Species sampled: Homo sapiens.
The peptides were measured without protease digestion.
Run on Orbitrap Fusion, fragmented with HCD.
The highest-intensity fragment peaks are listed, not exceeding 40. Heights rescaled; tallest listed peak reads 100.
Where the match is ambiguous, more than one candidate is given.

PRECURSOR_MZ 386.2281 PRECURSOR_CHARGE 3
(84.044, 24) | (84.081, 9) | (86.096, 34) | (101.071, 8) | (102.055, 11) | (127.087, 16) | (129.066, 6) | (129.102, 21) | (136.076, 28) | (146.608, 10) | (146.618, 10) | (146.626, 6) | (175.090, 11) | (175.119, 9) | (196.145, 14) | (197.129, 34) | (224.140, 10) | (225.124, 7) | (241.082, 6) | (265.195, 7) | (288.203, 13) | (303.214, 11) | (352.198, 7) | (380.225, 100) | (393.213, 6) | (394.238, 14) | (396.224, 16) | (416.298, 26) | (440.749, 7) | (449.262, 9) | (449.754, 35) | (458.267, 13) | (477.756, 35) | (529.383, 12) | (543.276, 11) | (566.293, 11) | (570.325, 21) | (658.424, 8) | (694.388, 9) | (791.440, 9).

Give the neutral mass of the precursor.
The value is 1155.662 Da, the product of (m/z − 1.00728) and 3.

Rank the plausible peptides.
QLQEEIKRL (99%)

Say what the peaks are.
ion	m/z
y2+	288.203
y3+	416.298
y4+	529.383
y4++	265.195
y5+	658.424
y6++	394.238
y7++	458.267
y7-H2O++	449.262
y7-NH3++	449.754
b2-H2O+	224.140
b2-NH3+	225.124
b3-H2O+	352.198
a1+	101.071
prec-H2O+++	380.225
imm(E-H2O)	84.044
imm(K-NH3)	84.081
imm(L/I)	86.096
imm(E)	102.055

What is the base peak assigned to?
The peak at m/z 380.225 is assigned to prec-H2O+++, which represents the whole peptide after loss of water.

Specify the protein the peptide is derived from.
A-kinase anchor protein 9 (AKAP9, Q99996), residues 1625 to 1633.

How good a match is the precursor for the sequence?
Compared with the calculated m/z (386.2277), the error amounts to +1.1 ppm.

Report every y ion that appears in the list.
y2, y3, y4, y5, y6 and y7.